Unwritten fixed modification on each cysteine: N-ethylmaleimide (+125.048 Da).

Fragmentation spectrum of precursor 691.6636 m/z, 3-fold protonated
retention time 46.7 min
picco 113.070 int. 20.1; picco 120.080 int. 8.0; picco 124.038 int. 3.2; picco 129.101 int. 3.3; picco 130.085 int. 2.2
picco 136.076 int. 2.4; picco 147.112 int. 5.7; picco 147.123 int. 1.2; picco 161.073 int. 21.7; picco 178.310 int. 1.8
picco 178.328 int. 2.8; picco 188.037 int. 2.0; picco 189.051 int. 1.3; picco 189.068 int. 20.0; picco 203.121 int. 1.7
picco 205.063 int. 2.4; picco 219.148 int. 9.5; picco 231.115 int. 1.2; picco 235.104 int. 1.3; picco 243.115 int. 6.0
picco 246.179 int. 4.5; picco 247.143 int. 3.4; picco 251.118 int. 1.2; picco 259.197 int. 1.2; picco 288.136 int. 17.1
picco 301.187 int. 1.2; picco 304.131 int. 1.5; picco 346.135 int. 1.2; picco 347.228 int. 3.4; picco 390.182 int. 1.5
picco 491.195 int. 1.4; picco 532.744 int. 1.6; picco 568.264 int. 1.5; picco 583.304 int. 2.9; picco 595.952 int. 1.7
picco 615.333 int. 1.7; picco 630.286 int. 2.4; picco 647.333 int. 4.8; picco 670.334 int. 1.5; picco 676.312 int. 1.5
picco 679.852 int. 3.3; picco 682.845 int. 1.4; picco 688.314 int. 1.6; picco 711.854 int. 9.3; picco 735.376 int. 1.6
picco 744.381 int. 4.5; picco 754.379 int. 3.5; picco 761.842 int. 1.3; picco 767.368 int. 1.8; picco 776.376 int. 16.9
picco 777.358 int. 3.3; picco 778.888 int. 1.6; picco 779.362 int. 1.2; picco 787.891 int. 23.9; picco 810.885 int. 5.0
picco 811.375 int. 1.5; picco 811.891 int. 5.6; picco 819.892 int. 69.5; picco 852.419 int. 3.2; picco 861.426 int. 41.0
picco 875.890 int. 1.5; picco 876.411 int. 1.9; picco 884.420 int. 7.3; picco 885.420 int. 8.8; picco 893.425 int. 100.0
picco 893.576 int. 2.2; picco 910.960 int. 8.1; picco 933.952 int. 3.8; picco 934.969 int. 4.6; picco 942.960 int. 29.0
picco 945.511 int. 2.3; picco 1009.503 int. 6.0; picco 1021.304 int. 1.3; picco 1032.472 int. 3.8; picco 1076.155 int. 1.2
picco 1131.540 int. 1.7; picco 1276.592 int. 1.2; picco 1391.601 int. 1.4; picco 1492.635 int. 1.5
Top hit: GMVFSEEQRPGTPM[Oxidation]YTVK [0.99]
Modifications: oxidation on M14 | Mass error: -0.8 ppm | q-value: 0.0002 | Order not shown by the fragments: G1-M2, P10-T12, P13-Y15
Marked peaks: 120.080 -> F immonium; 129.101 -> y1-H2O; 130.085 -> y1-NH3; 136.076 -> Y immonium; 147.112 -> y1; 161.073 -> a2; 189.068 -> b2; 203.121 -> int. MV-CO; 219.148 -> int. VF-CO; 231.115 -> int. MV; 246.179 -> y2; 247.143 -> int. VF; 288.136 -> b3; 347.228 -> y3; 532.744 -> b9^2+; 583.304 -> y10^2+; 595.952 -> y15^3+; 615.333 -> y11-CH4SO^2+; 647.333 -> y11^2+; 670.334 -> precursor-CH4SO^3+; 679.852 -> y12-CH4SO^2+; 711.854 -> y12^2+; 744.381 -> y13-CH4SO^2+; 754.379 -> y6; 767.368 -> y13-H2O^2+; 776.376 -> y13^2+; 787.891 -> y14-CH4SO^2+; 810.885 -> y14-H2O^2+; 811.375 -> y14-NH3^2+; 819.892 -> y14^2+; 861.426 -> y15-CH4SO^2+; 884.420 -> y15-H2O^2+; 893.425 -> y15^2+; 910.960 -> y16-CH4SO^2+; 933.952 -> y16-H2O^2+; 942.960 -> y16^2+; 1009.503 -> y9

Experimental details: Organisms in this study: Yarrowia lipolytica and Rhodotorula toruloides. The enzyme used for digestion was trypsin. Dissociation method: HCD.